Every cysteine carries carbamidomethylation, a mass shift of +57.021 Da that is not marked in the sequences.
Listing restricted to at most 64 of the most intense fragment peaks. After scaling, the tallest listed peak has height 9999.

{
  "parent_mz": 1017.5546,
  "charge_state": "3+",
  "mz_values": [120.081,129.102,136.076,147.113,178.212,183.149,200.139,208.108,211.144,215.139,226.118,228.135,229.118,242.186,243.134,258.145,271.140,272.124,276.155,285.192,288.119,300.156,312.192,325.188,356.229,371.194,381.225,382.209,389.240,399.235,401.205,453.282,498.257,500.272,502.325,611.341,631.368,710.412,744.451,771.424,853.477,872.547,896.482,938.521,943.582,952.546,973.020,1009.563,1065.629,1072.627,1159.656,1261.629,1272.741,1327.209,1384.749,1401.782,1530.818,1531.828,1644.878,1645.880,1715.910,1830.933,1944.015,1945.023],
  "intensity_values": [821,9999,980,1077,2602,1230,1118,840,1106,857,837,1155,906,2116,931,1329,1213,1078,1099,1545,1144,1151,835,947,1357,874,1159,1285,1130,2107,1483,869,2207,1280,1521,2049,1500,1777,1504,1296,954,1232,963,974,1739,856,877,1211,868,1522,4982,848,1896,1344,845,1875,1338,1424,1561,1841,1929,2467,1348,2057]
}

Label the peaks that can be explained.
y1 +K at 147.113; y2 +E at 276.155; y3 +L at 389.240; y4 +L at 502.325; y5 +E at 631.368; y6 +I at 744.451; y7 +K at 872.547; y8 +A at 943.582; y9 +E at 1072.627; y10 +S at 1159.656; y11 +I at 1272.741; y12 +E at 1401.782; y13 +E at 1530.818; y14 +N at 1644.878; y15 +A at 1715.910; y16 +D at 1830.933; y17 +L at 1944.015; y24^2+ at 1327.209; y1-H2O at 129.102; y2-H2O at 258.145; y12-NH3 at 1384.749; TGE internal at 288.119; GEI internal at 300.156; PIT internal at 312.192; NPI internal at 325.188; ITGE internal at 401.205; KNPI internal at 453.282; PITGE internal at 498.257; PITGEI internal at 611.341; y13 M+1 at 1531.828; y14 M+1 at 1645.880; y17 M+1 at 1945.023

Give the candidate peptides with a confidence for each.
(ac)-IKNPITGEIVLDANEEISEAKIELLEK (prob. 0.99)

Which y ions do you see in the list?
y1, y2, y3, y4, y5, y6, y7, y8, y9, y10, y11, y12, y13, y14, y15, y16, y17 and y24.